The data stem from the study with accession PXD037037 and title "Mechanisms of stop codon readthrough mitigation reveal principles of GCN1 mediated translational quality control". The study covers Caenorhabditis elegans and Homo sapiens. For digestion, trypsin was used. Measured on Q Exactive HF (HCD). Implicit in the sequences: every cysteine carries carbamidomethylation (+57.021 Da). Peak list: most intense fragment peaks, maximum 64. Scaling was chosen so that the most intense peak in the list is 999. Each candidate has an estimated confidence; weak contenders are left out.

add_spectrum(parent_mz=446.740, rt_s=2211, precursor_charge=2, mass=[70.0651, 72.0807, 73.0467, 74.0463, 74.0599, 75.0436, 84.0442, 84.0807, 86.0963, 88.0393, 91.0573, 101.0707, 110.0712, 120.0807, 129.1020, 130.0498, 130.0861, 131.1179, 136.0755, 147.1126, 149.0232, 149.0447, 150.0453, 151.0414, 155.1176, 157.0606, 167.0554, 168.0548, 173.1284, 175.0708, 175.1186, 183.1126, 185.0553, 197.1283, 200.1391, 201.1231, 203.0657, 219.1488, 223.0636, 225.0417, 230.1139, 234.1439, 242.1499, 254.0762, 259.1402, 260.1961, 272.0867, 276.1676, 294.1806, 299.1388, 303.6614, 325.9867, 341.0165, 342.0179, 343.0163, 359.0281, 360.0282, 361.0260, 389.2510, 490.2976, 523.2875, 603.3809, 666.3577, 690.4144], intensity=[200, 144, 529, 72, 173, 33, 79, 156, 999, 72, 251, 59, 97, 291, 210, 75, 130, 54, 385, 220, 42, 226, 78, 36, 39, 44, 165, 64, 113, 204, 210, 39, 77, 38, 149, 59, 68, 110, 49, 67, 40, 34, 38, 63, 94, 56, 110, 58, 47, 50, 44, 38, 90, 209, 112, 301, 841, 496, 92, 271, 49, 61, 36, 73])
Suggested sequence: DSSLTLTR
Confidence: 99%
Alternatives: none in contention
Formula: C36H65N11O15
Calculated mass: 891.4662 Da
Cleavages seen: 6 of 7
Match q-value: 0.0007
From protein: U7 snRNA-associated Sm-like protein LSm11 (LSM11, P83369)
Position in protein: 217-224
Protein's organism: Homo sapiens
Neutral mass: 891.465 Da
Marked peaks:
- imm(L/I), 86.0963
- y4, 490.2976
- y1, 175.1186
- a2, 175.0708
- imm(T), 74.0599
- b3-H2O, 272.0867
- y2-NH3, 259.1402
- y3, 389.2510
- b2-H2O, 185.0553
- y6, 690.4144
- a1, 88.0393
- b2, 203.0657
- y5, 603.3809
- y2, 276.1676